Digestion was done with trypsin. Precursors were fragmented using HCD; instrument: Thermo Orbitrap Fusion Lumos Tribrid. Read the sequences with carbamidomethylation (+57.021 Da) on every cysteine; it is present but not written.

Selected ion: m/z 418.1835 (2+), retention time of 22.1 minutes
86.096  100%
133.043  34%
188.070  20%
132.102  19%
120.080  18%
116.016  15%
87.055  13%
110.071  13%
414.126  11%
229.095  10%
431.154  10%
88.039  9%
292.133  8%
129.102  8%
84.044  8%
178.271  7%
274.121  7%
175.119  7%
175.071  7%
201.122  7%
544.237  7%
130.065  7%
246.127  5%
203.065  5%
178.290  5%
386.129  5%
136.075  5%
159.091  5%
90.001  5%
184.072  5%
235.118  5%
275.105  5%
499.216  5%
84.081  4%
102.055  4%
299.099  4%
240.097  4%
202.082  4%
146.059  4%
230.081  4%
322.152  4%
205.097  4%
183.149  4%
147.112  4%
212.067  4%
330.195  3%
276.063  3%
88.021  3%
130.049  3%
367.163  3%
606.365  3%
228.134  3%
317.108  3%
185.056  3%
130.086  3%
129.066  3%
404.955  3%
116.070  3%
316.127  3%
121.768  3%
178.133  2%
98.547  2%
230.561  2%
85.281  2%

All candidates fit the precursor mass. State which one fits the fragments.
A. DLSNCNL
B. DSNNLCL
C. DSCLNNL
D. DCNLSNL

Choice B, DSNNLCL. Matched b and y ion counts: 1 for A, 6 for B, 2 for C and 2 for D.

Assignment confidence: 0.95
Ion assignments: 132.102 is y1, 292.133 is y2, 203.065 is b2, 317.108 is b3, 431.154 is b4, 544.237 is b5, 274.121 is y2-H2O, 185.056 is b2-H2O, 299.099 is b3-H2O, 414.126 is b4-NH3, 88.039 is a1, 175.071 is a2, 316.127 is SNN internal, 86.096 is immonium L/I, 87.055 is immonium N, 133.043 is immonium C(cam)